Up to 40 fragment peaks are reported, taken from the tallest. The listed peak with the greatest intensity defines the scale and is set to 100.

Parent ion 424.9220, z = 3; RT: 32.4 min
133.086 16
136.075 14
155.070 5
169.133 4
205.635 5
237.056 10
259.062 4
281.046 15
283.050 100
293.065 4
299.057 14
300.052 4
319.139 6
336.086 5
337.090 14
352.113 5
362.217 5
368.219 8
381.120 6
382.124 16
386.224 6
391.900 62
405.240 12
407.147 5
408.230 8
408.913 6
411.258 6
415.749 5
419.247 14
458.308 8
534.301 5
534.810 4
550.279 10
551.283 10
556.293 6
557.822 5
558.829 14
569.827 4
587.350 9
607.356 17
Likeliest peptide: RPRYLEIRAV, high, 90%
Calculated monoisotopic mass: 1271.7462 Da
Precursor error: -1.6 ppm
Explained intensity: 17%
Bond coverage: 4 of 9
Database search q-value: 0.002
Protein: Exportin-5 (XPO5, Q9HAV4)
Protein positions: 1105-1114
Protein's organism: Homo sapiens
Residues whose order the peaks leave open: P2-R3, Y4-L5, I7-V10
Explained peaks: {"Y immonium": 136.075, "y9 2+": 558.829, "prec-NH3 3+": 419.247, "y5": 587.350, "y4": 458.308, "b6 2+": 408.230, "b4-NH3": 556.293, "b3 2+": 205.635, "b9-NH3 2+": 569.827}

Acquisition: organism=Homo sapiens. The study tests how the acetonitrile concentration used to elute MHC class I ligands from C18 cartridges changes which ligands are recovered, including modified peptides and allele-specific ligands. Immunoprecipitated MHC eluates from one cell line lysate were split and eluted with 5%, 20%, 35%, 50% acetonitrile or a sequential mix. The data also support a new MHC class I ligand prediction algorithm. Experimental condition: strain: LP-1; material: cell line MHC class I immunopeptides; extract: 35% acetonitrile C18 elution. The workflow contained no protease digestion step. Setup: Q Exactive, HCD.